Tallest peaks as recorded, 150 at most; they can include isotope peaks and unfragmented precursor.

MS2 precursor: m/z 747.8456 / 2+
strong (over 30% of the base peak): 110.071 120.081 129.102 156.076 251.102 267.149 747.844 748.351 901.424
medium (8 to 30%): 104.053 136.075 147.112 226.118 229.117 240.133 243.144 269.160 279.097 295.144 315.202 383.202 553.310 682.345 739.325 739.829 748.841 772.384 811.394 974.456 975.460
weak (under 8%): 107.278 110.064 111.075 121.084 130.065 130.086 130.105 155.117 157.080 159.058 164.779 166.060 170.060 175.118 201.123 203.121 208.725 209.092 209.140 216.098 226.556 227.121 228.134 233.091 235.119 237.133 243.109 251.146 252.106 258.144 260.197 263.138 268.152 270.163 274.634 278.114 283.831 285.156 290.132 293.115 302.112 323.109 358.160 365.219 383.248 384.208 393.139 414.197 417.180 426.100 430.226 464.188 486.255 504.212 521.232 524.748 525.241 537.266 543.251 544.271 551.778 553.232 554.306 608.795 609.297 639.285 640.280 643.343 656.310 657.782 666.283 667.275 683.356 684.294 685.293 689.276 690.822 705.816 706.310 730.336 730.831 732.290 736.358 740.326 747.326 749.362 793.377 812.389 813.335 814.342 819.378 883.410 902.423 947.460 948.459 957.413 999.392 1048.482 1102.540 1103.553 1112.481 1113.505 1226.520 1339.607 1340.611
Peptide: DYNKYEEGINIH
ID confidence: secure, 99%
Other candidates: none close
Chemical formula: C66H95N17O23
Theoretical neutral mass: 1493.6787 Da
Precursor mass error: -1.4 ppm
Explained intensity: 53%
Source protein: Cleavage stimulation factor subunit 3 (CSTF3, Q12996)
Protein positions: 189-200
Explained peaks:
110.071 imm. H
111.075 imm. H iso1
136.075 imm. Y
156.076 y1
157.080 y1 iso1
228.134 internal IN
243.144 internal NK
251.102 a2
251.146 y2-H2O
252.106 a2 iso1
269.160 y2
270.163 y2 iso1
278.114 internal YN
279.097 b2
285.156 internal GIN
383.202 y3
384.208 y3 iso1
393.139 b3
414.197 internal EGIN
504.212 b4-NH3
521.232 b4
551.778 y9++
553.310 y5
608.795 y10++
609.297 y10++ iso1
666.283 b5-H2O
667.275 b5-NH3
682.345 y6
684.294 b5
685.293 b5 iso1
739.325 p-NH3++
739.829 p-NH3++ iso1
740.326 p-NH3++ iso2
747.844 p++
748.351 p++ iso1
793.377 y7-H2O
811.394 y7
813.335 b6
957.413 y8-NH3
974.456 y8
975.460 y8 iso1
999.392 b8
1102.540 y9
1103.553 y9 iso1
1112.481 b9
1226.520 b10
1339.607 b11

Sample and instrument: The biological source of the sample is Homo sapiens. Experimental condition: strain: K562; treatment: none (nuclear proteome); extract: nuclear extract, FASP digest; method: label-free, SAX fractionation; fraction: SAX pH 5. The fragments were produced by HCD.